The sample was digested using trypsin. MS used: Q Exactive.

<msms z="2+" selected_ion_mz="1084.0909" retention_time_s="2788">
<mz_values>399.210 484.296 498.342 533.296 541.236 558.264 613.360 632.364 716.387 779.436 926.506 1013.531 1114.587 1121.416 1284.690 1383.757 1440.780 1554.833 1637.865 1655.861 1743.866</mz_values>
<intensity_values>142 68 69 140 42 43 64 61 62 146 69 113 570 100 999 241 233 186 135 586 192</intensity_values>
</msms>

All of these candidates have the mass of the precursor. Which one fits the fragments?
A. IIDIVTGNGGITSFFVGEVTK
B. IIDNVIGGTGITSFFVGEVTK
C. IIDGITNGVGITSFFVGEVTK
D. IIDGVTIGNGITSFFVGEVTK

IIDGITNGVGITSFFVGEVTK, candidate C. Matched b and y ions stand at 7 for A, 7 for B, 12 for C and 7 for D.

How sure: 99%
Peak annotations: 1284.690 -> y12, 1655.861 -> y16, 1114.587 -> y10, 1383.757 -> y13, 1440.780 -> y14, 1554.833 -> y15, 779.436 -> y7, 533.296 -> y5, 1637.865 -> y16-H2O, 1013.531 -> y9, 926.506 -> y8, 613.360 -> b6, 632.364 -> y6